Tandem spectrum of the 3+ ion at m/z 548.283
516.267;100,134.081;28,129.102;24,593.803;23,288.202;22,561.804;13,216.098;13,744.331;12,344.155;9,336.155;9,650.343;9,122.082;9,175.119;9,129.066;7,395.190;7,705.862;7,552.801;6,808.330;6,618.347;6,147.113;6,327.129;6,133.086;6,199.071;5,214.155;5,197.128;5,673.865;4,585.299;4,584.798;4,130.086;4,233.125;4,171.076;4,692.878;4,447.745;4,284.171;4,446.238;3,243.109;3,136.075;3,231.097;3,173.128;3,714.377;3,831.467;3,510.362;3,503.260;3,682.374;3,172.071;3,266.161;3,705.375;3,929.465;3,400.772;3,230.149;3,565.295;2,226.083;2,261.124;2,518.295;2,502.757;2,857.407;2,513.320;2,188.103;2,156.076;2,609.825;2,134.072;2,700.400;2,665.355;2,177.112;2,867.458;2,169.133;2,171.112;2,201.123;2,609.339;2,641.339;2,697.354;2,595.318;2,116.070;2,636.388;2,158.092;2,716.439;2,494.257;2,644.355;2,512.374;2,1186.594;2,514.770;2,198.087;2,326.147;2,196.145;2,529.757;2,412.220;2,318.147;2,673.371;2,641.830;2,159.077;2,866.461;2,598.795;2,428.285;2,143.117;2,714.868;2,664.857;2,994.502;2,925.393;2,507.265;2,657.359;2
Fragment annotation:
147.113  y1 +K
284.171  y2 +H
700.400  y5 +RLM(ox)
929.465  y7 +ND
514.770  y8++ +V
565.295  y9++ +T
1186.594  y10 +G
593.803  y10++
650.343  y11++ +I
216.098  b2 +TN
344.155  b3 +Q
714.377  b7
129.102  y1-H2O
130.086  y1-NH3
266.161  y2-H2O
561.804  y10-CH4SO++
584.798  y10-H2O++
585.299  y10-NH3++
618.347  y11-CH4SO++
641.339  y11-H2O++
641.830  y11-NH3++
705.375  y12-H2O++
705.862  y12-NH3++
198.087  b2-H2O
199.071  b2-NH3
326.147  b3-H2O
327.129  b3-NH3
697.354  b7-NH3
188.103  a2
Likeliest peptide: TNQIGTVNDRLM(ox)HK
Estimated probability: 0.99
Competing matches: none
Calculated monoisotopic mass: 1641.8257 Da
Bond coverage: 9 of 13
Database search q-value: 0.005
Neutral mass: 1641.827 Da

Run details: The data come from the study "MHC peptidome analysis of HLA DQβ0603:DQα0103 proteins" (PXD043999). Material from Homo sapiens was analysed. Experimental condition: material: EBV-transformed B cell line, HLA-DQ peptidome. A protease was not used on the sample before the peptides were measured. Instrument: Q Exactive (fragmentation by HCD).